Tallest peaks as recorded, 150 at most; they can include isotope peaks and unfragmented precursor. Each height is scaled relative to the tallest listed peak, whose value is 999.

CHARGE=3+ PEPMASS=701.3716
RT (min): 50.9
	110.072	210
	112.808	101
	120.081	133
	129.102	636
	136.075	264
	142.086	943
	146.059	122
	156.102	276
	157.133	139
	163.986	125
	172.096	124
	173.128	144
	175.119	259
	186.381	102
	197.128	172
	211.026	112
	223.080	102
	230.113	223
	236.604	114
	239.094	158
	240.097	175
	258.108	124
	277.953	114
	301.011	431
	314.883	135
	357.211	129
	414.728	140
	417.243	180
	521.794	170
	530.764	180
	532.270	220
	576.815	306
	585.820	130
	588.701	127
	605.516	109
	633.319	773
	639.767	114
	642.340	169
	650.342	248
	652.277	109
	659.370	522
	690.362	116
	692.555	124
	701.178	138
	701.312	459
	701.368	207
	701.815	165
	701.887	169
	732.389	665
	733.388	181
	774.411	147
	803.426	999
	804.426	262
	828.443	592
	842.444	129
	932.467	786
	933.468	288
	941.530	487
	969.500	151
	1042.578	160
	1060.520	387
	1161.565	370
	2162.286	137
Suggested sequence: KVEGDLK[+58.0055]LTQEAVTDLER (leaning)
Ion assignments:
175.119 → y1
417.243 → y3
532.270 → y4
633.319 → y5
732.389 → y6
803.426 → y7
932.467 → y8
1060.520 → y9
530.764 → y9(2+)
1161.565 → y10
357.211 → b3
642.340 → b6
828.443 → b7
414.728 → b7(2+)
941.530 → b8
1042.578 → b9
521.794 → b9(2+)
585.820 → b10(2+)
650.342 → b11(2+)
576.815 → b10-H2O(2+)
701.368 → prec(3+)
230.113 → int TQ
240.097 → int QE-H2O
258.108 → int QE
733.388 → y6+i
804.426 → y7+i
933.468 → y8+i

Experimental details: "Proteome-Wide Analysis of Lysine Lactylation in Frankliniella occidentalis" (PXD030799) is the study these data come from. Sampled organism(s): Frankliniella sp. BIOUG14947-G11. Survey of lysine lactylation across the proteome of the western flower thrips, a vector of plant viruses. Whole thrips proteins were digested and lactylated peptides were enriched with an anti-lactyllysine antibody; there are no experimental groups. The sample: material: whole insect; extract: anti-lactyllysine immunoaffinity enrichment. Digest: trypsin. Run on Q Exactive HF, fragmented with HCD.